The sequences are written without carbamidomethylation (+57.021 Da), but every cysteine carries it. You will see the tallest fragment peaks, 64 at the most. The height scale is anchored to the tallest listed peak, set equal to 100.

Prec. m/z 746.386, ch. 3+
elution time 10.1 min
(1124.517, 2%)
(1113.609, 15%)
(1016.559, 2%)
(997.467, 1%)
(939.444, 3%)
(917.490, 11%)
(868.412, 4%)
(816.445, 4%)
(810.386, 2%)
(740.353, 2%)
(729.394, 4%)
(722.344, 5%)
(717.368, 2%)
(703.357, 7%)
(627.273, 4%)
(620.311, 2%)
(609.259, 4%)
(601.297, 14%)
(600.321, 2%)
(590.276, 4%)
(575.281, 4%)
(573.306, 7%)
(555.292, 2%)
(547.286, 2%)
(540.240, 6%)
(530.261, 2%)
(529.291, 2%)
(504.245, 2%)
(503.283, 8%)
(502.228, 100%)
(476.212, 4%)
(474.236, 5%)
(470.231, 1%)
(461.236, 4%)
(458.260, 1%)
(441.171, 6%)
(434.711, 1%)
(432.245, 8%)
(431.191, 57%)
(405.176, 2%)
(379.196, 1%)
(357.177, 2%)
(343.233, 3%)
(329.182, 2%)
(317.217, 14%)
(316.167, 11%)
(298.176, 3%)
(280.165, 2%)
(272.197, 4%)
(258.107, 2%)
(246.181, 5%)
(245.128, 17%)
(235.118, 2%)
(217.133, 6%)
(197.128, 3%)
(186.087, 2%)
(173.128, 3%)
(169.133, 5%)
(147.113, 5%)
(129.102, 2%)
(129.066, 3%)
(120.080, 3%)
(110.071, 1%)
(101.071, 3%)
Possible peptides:
1) SSHEVSLQAGQPVTILEAQDK	secure, 99%
Modified residues: none | Elemental formula: C95H157N27O35 | Monoisotopic mass: 2236.1335 Da | Measured neutral mass: 2236.136 Da | Order not shown by the fragments: S2-E4, G10-Q11, A18-D20
Ion assignments:
(1124.517, 2%) b11
(1113.609, 15%) y10
(1016.559, 2%) y9
(997.467, 1%) unassigned
(939.444, 3%) b9
(917.490, 11%) y8
(868.412, 4%) b8
(816.445, 4%) y7
(810.386, 2%) unassigned
(740.353, 2%) b7
(729.394, 4%) unassigned
(722.344, 5%) b7-18
(717.368, 2%) y20(3+)
(703.357, 7%) y6
(627.273, 4%) b6
(620.311, 2%) unassigned
(609.259, 4%) b6-18
(601.297, 14%) unassigned
(600.321, 2%) unassigned
(590.276, 4%) y5
(575.281, 4%) unassigned
(573.306, 7%) unassigned
(555.292, 2%) unassigned
(547.286, 2%) unassigned
(540.240, 6%) b5
(530.261, 2%) unassigned
(529.291, 2%) unassigned
(504.245, 2%) unassigned
(503.283, 8%) unassigned
(502.228, 100%) unassigned
(476.212, 4%) unassigned
(474.236, 5%) unassigned
(470.231, 1%) b9(2+)
(461.236, 4%) y4
(458.260, 1%) unassigned
(441.171, 6%) b4
(434.711, 1%) b8(2+)
(432.245, 8%) unassigned
(431.191, 57%) unassigned
(405.176, 2%) unassigned
(379.196, 1%) unassigned
(357.177, 2%) unassigned
(343.233, 3%) unassigned
(329.182, 2%) int SLQ
(317.217, 14%) unassigned
(316.167, 11%) unassigned
(298.176, 3%) int PVT
(280.165, 2%) int PVT-18
(272.197, 4%) unassigned
(258.107, 2%) unassigned
(246.181, 5%) unassigned
(245.128, 17%) unassigned
(235.118, 2%) unassigned
(217.133, 6%) unassigned
(197.128, 3%) unassigned
(186.087, 2%) unassigned
(173.128, 3%) unassigned
(169.133, 5%) unassigned
(147.113, 5%) y1
(129.102, 2%) y1-18
(129.066, 3%) unassigned
(120.080, 3%) unassigned
(110.071, 1%) imm. H
(101.071, 3%) imm. Q

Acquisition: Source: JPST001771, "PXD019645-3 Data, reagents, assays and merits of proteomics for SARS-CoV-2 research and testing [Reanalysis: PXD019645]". Conditions of this sample: material: cells. Cleavage enzyme: trypsin. The experiment used Orbitrap Fusion Lumos as its mass spectrometer.